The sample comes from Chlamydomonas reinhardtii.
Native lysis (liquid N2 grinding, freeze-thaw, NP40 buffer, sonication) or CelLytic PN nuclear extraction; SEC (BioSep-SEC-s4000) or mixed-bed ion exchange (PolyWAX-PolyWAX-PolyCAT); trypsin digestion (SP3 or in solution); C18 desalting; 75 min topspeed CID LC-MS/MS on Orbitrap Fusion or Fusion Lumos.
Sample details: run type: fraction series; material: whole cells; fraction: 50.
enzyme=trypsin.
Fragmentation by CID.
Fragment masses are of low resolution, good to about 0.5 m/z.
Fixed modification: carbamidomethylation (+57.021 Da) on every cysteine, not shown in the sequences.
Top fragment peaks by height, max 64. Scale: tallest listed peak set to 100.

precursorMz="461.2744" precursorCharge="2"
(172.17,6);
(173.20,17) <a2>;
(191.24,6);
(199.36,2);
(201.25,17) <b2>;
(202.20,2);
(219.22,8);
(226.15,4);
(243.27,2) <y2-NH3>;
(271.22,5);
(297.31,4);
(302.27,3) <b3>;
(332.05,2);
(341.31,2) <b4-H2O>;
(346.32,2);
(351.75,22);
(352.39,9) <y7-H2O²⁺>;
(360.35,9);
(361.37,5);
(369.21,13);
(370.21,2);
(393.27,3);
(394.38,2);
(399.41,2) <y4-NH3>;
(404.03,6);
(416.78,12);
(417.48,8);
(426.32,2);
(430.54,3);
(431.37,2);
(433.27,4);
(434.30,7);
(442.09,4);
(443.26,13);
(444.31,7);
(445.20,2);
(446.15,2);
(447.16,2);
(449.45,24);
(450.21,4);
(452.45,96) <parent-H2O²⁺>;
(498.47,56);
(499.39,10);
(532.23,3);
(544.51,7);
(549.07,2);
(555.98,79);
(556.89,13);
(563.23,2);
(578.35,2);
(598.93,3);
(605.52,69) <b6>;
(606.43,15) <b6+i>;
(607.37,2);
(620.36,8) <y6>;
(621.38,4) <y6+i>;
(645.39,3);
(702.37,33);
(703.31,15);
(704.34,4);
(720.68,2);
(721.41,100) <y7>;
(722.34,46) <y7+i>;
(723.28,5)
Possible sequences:
1. TVTGFVGLK (98%)
Mods: none; Calculated mass: 920.5331 Da; Matched intensity: 47%; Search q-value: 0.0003; Protein match: ubiquitinyl hydrolase 1 (CHLRE_07g336200v5, A0A2K3DKA3); Position in protein: 183-191; Order not fixed by the main ion series: T1-V2, G4-V6, G7-K9